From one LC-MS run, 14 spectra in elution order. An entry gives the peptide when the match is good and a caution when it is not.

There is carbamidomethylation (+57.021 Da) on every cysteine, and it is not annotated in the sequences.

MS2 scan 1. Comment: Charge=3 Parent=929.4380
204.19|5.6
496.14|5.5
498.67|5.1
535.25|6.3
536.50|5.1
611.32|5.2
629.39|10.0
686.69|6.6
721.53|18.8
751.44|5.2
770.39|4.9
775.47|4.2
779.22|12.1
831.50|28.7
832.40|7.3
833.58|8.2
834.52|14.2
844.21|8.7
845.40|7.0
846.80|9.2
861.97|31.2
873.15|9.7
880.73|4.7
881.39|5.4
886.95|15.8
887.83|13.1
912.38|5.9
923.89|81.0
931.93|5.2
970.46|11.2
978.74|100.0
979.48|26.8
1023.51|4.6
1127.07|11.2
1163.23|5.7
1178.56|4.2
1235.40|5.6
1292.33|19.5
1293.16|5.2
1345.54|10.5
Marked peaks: y2+ at 204.19 | y5+ at 535.25 | y8+ at 831.50 | y14++ at 721.53 | y15++ at 779.22 | y23+++ at 834.52 | y24+++ at 873.15 | b12+ at 1345.54 | b15++ at 844.21 | b18++ at 978.74 | b21+++ at 751.44 | b24++ at 1292.33 | b24+++ at 861.97 | p-H2O+++ at 923.89 | y8+ isotope at 832.40
Candidate sequences: {"GIDENGRPIYDDANRPGDPAKSEDGK": "weak, 60%"}
Neutral mass: 2785.292 Da

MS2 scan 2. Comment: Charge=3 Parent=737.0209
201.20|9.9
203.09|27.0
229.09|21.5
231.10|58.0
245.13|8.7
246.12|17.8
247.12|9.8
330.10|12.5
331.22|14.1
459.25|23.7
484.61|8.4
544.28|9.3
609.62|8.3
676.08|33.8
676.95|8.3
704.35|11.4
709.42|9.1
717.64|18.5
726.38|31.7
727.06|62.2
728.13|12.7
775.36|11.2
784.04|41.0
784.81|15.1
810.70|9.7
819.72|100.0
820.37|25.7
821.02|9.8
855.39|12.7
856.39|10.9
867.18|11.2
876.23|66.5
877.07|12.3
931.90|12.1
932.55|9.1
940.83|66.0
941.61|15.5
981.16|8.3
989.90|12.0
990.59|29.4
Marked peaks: y2+ at 331.22 | y12++ at 676.08 | y13++ at 726.38 | y13+++ at 484.61 | y14++ at 784.04 | y15++ at 819.72 | y16++ at 876.23 | y17++ at 940.83 | y18++ at 989.90 | b2+ at 231.10 | b3+ at 330.10 | b4+ at 459.25 | y18-H2O++ at 981.16 | a2+ at 203.09 | a5+ at 544.28
Candidate sequences: {"TEVEIADTPQAHEAEAADRR": "strong, 90%"}
Monoisotopic mass: 2208.0407 Da; Neutral mass: 2208.041 Da

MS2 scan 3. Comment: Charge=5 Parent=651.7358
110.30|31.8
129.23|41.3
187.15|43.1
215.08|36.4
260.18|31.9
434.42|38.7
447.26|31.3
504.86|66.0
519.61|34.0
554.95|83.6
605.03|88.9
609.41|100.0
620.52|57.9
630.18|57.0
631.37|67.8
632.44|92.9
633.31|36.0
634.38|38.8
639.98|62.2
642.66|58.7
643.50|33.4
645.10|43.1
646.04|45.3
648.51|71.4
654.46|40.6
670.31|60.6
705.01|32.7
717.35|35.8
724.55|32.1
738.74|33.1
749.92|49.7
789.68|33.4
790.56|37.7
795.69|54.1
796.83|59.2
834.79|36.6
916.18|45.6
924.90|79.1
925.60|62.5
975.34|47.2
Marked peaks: y2+ at 260.18 | y6+ at 631.37 | y16++ at 795.69 | y19++ at 924.90 | b2+ at 215.08 | b11++ at 605.03 | b12++ at 654.46 | b19+++ at 639.98 | a2+ at 187.15 | p-H2O^5 at 648.51 | H immonium at 110.30
Candidate sequences: {"VDASQIREHATVVGSDGGHVGTVDHVGKGEIK": "strong, 90%"}
Monoisotopic mass: 3253.6440 Da; Neutral mass: 3253.643 Da

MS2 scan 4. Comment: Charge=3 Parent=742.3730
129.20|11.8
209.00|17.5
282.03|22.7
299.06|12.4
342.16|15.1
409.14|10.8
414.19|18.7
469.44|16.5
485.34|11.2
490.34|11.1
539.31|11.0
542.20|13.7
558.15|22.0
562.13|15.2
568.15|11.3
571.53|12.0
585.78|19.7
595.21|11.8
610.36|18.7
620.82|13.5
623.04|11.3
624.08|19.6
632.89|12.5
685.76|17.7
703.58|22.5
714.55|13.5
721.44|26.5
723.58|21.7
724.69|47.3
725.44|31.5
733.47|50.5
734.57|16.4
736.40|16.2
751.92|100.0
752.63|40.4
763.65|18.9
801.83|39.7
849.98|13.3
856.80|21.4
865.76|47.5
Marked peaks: y3+ at 409.14 | y5+ at 595.21 | y14++ at 703.58 | y14+++ at 469.44 | y15++ at 751.92 | y16++ at 801.83 | y17++ at 865.76 | b6+ at 624.08 | p-H2O+++ at 736.40
Candidate sequences: {"TADAHQVPAGGALAVDREGFSR": "strong, 90%"}
Monoisotopic mass: 2224.0985 Da; Protein's organism: Methylorubrum extorquens; Neutral mass: 2224.097 Da

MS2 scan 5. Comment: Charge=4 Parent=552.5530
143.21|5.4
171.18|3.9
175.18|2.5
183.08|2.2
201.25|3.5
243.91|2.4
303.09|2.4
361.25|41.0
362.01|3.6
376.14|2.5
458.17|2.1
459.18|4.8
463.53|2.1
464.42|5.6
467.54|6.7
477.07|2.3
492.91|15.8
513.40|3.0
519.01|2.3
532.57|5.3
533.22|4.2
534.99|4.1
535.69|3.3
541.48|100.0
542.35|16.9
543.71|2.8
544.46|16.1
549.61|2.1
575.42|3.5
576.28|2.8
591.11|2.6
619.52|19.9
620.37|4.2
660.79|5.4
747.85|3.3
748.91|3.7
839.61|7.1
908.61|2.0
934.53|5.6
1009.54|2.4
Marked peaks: y1+ at 175.18 | y3+ at 303.09 | y5+ at 513.40 | y10++ at 492.91 | y11++ at 541.48 | y11+++ at 361.25 | y12++ at 591.11 | y13++ at 619.52 | y16++ at 747.85 | b10-H2O+ at 1009.54 | a2+ at 201.25
Candidate sequences: {"EVDKLQSGLGVPGGSRNPLGAR": "strong, 90%"}
Monoisotopic mass: 2206.1818 Da; Neutral mass: 2206.183 Da

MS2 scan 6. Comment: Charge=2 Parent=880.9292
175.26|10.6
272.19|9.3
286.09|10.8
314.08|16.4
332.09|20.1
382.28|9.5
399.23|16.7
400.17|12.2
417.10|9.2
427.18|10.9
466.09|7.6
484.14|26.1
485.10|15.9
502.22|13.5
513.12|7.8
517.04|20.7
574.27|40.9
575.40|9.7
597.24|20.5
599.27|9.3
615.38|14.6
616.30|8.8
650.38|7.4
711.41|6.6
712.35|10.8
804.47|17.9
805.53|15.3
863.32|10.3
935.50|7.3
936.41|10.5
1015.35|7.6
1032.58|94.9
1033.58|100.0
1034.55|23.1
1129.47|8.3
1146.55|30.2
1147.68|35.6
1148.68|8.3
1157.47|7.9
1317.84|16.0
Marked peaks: y1+ at 175.26 | y5+ at 574.27 | y7+ at 804.47 | y8+ at 935.50 | y9+ at 1032.58 | y10+ at 1146.55 | b3+ at 332.09 | b5+ at 502.22 | b6+ at 615.38 | y9-NH3+ at 1015.35 | y10-NH3+ at 1129.47 | b3-H2O+ at 314.08 | b4-H2O+ at 427.18 | b5-H2O+ at 484.14 | b6-H2O+ at 597.24 | b7-H2O+ at 711.41 | b7-NH3+ at 712.35 | a4+ at 417.10 | y9++ or y4+ at 517.04 | y5+ isotope at 575.40
Candidate sequences: {"ESDLGLNPMTEGQTIR": "very strong, 99%"}
Monoisotopic mass: 1759.8411 Da; Protein's organism: Methylorubrum extorquens; Neutral mass: 1759.844 Da

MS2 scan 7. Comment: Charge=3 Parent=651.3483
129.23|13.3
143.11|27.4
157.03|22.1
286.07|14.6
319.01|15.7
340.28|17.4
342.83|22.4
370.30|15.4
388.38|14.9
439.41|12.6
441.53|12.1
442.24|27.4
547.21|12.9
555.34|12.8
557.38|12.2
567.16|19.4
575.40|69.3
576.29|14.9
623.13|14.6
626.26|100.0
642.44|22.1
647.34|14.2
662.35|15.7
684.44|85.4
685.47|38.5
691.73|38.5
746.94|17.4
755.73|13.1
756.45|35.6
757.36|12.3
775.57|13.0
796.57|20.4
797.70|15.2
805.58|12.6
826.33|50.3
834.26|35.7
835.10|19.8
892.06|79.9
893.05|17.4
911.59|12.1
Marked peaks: y6+ at 684.44 | y8+ at 911.59 | y11++ at 626.26 | y12++ at 691.73 | y13++ at 755.73 | y14++ at 805.58 | y15++ at 834.26 | b3+ at 286.07 | b5+ at 442.24 | y1-H2O+ at 157.03 | y14-H2O++ at 796.57 | y6+ isotope at 685.47
Candidate sequences: {"GDLGVEMPLEQVPGVQKR": "strong, 90%"}
Monoisotopic mass: 1951.0197 Da; Protein's organism: Methylorubrum extorquens; Neutral mass: 1951.023 Da

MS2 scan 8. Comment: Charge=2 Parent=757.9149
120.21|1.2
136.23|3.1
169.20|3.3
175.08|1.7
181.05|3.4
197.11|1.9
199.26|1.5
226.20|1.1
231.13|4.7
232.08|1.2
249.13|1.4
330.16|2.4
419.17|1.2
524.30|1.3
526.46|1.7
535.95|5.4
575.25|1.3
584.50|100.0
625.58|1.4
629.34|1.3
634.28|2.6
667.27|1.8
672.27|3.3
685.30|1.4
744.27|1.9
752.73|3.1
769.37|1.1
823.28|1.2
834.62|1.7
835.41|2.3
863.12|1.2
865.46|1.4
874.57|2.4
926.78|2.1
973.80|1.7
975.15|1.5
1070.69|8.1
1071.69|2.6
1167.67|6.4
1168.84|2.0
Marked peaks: y6+ at 672.27 | y8+ at 874.57 | y10+ at 1070.69 | y10++ at 535.95 | y11+ at 1167.67 | y11++ at 584.50 | y12++ at 634.28 | b2-H2O+ at 231.13 | b3-H2O+ at 330.16 | y10+ isotope at 1071.69 | y11+ isotope at 1168.84
Candidate sequences: {"FTVPPVSDEALIAR": "very strong, 99%"}
Monoisotopic mass: 1513.8140 Da; Neutral mass: 1513.815 Da

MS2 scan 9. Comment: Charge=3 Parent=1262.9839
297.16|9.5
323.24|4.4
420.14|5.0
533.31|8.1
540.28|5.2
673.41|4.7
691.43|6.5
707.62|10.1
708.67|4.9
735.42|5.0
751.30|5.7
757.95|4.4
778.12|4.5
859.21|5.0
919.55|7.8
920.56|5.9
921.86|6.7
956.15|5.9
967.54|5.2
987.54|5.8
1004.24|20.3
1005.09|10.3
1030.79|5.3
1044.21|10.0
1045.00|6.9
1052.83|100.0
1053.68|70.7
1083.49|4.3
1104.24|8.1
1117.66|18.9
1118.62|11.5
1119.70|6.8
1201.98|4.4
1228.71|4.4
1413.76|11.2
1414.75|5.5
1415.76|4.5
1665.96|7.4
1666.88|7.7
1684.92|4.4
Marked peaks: y7+ at 751.30 | y9+ at 919.55 | y11+ at 1117.66 | y14+ at 1413.76 | y14++ at 707.62 | y15++ at 757.95 | y17+ at 1684.92 | y20++ at 1004.24 | y21++ at 1052.83 | y31+++ at 1083.49 | b5+ at 540.28 | b13++ at 735.42 | b15-H2O+ at 1665.96 | y11+ isotope at 1118.62 | y14+ isotope at 1414.75
Candidate sequences: {"VQQALAYTSEHLQLTPPPQIGTPAQPTPASEMGTVK": "strong, 90%"}
Monoisotopic mass: 3785.9298 Da; Protein's organism: Methylorubrum extorquens; Neutral mass: 3785.930 Da

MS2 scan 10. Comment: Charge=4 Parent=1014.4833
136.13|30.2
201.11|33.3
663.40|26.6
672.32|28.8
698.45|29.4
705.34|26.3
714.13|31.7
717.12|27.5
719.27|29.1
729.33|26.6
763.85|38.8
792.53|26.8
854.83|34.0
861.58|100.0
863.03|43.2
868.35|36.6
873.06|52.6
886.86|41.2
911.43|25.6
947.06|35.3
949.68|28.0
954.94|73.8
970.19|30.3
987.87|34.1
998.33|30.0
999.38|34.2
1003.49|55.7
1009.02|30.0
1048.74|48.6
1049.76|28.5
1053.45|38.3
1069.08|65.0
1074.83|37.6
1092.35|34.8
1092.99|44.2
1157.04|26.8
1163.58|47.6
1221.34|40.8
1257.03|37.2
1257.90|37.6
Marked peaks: y17++ at 861.58 | y19++ at 998.33 | y20++ at 1048.74 | y21++ at 1092.35 | y22++ at 1157.04 | y23++ at 1221.34 | y24++ at 1257.03 | b13++ at 672.32 | b21++ at 1074.83 | b6-NH3+ or b13-H2O++ at 663.40 | Y immonium at 136.13
Candidate sequences: {"TNEATYSHAPGTITVAEESTSWPGVSHPTYTGGLGFGFK": "strong, 90%"}
Monoisotopic mass: 4053.9021 Da; Protein's organism: Methylorubrum extorquens; Neutral mass: 4053.904 Da

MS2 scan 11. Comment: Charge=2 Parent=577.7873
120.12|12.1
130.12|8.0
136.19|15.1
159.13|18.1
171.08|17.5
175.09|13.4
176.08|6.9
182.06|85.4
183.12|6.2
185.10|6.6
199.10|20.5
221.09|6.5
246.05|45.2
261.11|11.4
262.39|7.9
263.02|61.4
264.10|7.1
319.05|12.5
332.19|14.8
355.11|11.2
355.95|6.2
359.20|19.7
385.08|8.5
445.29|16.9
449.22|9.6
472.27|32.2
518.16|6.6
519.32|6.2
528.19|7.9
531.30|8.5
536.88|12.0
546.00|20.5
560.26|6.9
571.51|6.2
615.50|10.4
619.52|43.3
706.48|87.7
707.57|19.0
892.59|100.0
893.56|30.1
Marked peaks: y1+ at 175.09 | y2+ at 246.05 | y3+ at 359.20 | y4+ at 472.27 | y5+ at 619.52 | y6+ at 706.48 | y7+ at 892.59 | b2+ at 263.02 | b3+ at 449.22 | b4-H2O+ at 518.16 | F immonium at 120.12 | W immonium at 159.13 | y6+ isotope at 707.57 | y7+ isotope at 893.56
Candidate sequences: {"DM[Oxidation]WSFLIAR": "very strong, 99%"}
Monoisotopic mass: 1153.5590 Da; Neutral mass: 1153.560 Da

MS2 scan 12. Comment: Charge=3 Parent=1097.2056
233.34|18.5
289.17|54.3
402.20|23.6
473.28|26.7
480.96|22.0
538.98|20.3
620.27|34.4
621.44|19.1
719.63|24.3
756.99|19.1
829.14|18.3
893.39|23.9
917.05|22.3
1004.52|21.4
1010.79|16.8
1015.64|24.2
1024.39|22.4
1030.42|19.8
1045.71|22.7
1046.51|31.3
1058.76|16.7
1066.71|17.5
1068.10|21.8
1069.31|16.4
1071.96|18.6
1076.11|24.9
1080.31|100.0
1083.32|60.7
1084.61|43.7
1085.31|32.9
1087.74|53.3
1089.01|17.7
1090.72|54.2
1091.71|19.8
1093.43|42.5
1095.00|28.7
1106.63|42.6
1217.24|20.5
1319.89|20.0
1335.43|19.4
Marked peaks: y3+ at 289.17 | y4+ at 402.20 | y5+ at 473.28 | y6+ at 620.27 | y10+ at 1106.63 | y16-H2O++ at 829.14
Candidate sequences: {"SIAEIAREEGEDLSDPESALACVQVFALGGR": "weak, 60%"}
Neutral mass: 3288.595 Da

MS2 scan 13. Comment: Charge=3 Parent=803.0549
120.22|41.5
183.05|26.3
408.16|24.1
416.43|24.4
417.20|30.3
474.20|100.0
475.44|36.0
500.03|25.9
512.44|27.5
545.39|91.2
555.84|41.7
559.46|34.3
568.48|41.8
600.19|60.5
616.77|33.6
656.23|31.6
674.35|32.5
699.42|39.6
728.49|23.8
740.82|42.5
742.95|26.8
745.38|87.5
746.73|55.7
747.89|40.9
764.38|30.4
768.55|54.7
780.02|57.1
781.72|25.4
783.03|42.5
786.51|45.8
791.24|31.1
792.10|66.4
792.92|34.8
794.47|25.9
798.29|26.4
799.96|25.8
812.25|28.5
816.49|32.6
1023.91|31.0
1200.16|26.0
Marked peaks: y4+ at 417.20 | y5+ at 474.20 | y6+ at 545.39 | y7+ at 674.35 | y8+ at 745.38 | y9+ at 816.49 | b6+ at 600.19 | b7+ at 699.42 | b8+ at 812.25 | b9++ at 500.03 | y8-NH3+ at 728.49 | b8-H2O+ at 794.47 | y15++ or y9-H2O+ at 798.29 | F immonium at 120.22
Candidate sequences: {"GAVDAWVIWDPYFAAAEAGGNAR": "strong, 90%"}
Monoisotopic mass: 2406.1393 Da; Protein's organism: Methylorubrum extorquens; Neutral mass: 2406.143 Da

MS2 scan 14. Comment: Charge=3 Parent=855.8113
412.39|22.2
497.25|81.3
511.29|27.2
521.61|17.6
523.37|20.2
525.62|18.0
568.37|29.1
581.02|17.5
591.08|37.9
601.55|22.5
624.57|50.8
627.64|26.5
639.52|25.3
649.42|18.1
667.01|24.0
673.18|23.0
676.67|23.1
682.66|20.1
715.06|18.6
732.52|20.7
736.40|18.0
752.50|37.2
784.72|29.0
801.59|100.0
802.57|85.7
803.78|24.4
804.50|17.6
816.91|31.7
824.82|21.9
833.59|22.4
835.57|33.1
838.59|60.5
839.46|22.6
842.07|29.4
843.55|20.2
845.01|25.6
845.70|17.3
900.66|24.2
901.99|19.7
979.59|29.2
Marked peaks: y7+ at 801.59 | y8+ at 900.66 | b7+ at 624.57 | b15-H2O++ at 667.01 | b16-H2O++ at 732.52 | b18-H2O++ at 824.82 | b18++ or b10-H2O+ at 833.59
Candidate sequences: {"AGVVALIGGLDTPVSMAIVPIANQMK": "weak, 60%"}
Neutral mass: 2564.412 Da

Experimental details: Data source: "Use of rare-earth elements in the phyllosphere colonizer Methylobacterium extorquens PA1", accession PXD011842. Derived from Methylorubrum extorquens PA1. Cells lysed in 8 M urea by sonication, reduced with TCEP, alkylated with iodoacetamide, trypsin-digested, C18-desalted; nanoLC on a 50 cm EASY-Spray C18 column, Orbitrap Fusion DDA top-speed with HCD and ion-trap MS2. Sample details: strain: PA1; material: bacterial cells; setting: in planta (Arabidopsis thaliana phyllosphere). Protein digestion was performed with trypsin. Peptides were fragmented with HCD and the spectra were recorded on Orbitrap Fusion. Fragment m/z values are accurate only to about 0.5.